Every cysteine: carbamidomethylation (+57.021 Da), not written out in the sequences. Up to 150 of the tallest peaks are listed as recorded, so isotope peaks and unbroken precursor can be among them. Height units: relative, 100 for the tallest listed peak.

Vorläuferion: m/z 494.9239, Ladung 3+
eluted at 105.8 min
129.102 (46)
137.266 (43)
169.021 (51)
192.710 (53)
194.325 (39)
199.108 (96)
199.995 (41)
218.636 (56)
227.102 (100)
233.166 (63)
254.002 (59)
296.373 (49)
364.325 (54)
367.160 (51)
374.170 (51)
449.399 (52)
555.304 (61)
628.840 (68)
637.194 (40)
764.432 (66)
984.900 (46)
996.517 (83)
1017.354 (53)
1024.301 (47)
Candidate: PEFLTMMARKMK - high, 90%
Chemical formula: C65H111N17O16S3
Intensity explained: 42%
Bond coverage: 4 of 11
Neutral mass: 1481.750 Da
Order taken from the database: P1-E2, T5-M6, M7-K12
Assigned peaks: 129.102 = y1-H2O, 199.108 = a2, 227.102 = b2, 374.170 = b3, 555.304 = y9²⁺, 628.840 = y10²⁺, 764.432 = y6, 996.517 = y8

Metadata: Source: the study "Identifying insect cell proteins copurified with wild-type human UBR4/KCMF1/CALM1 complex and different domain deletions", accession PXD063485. Derived from Trichoplusia ni. Sample conditions: strain: High Five cells; material: purified recombinant human UBR4/KCMF1/CALM1 complex with copurified insect proteins; extract: HisTrap affinity and size-exclusion purification. Proteins were digested with Asp-N. Acquisition details: instrument Orbitrap Exploris 480, fragmentation HCD.